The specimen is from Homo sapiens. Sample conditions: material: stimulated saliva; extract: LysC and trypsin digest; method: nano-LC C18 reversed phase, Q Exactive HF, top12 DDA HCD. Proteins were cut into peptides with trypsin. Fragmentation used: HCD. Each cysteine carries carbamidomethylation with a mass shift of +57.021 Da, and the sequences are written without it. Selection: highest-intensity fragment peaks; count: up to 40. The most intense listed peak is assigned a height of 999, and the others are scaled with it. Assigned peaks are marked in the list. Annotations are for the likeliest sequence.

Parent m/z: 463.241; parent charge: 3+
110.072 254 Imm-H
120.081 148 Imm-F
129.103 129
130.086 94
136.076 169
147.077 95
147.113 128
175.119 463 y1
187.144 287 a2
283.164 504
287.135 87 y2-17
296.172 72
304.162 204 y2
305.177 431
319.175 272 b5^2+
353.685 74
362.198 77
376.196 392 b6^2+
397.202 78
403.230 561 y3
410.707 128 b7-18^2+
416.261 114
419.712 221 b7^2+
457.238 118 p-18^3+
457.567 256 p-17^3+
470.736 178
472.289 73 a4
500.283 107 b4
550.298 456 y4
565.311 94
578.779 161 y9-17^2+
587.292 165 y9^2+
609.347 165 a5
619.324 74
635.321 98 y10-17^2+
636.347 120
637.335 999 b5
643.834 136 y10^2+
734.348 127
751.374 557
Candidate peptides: {"TLREHNSFVER": "firm, 99%"}
Elemental formula: C59H94N20O19 | Matched intensity: 65% | Backbone bonds with an ion: 9 of 10 | Protein: Protein-arginine deiminase type-4 (PADI4, Q9UM07) | Position in protein: 534-544